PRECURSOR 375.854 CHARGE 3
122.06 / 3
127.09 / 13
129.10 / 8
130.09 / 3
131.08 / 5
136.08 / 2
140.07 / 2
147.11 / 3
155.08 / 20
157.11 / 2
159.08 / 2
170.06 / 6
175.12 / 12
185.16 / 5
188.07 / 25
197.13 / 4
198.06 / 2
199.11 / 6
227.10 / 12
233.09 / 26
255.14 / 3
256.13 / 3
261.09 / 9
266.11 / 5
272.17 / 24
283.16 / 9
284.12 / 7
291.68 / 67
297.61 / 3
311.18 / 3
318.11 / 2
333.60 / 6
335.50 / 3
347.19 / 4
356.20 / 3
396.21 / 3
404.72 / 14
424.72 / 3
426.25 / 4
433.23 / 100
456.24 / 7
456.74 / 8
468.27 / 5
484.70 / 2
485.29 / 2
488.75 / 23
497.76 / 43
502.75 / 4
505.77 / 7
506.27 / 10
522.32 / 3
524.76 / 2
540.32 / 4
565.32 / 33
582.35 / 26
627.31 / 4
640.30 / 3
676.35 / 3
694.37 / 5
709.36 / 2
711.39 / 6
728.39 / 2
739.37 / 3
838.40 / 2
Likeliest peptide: MEGPEPGRPR
ID confidence: 99%
Could also be: -
Matched intensity: 76% | Bonds covered: 8 of 9 | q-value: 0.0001 | Neutral mass: 1124.540 Da | Order not fixed by the main ion series: G7-R8
Fragment annotation: 433.23: y8^2; 291.68: y5^2; 497.76: y9^2; 565.32: y5-17; 582.35: y5; 233.09: a2; 272.17: y2; 488.75: y9-18^2; 155.08: int GP; 404.72: y7^2; 127.09: int GP-28; 175.12: y1; 227.10: int PE; 261.09: b2; 283.16: y5-17^2; 284.12: int EGP; 199.11: int PE-28; 711.39: y6; 266.11: int EGP-18; 468.27: y4-17; 694.37: y6-17; 347.19: y6-18^2; 424.72: y8-17^2; 255.14: y2-17; 356.20: y6^2; 311.18: int PGR; 396.21: y7-17^2; 485.29: y4; 157.11: y1-18; 318.11: b3

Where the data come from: The sample was obtained from Marchantia polymorpha. The peptides result from digestion with trypsin. Data were collected with HCD fragmentation on Orbitrap Exploris 480.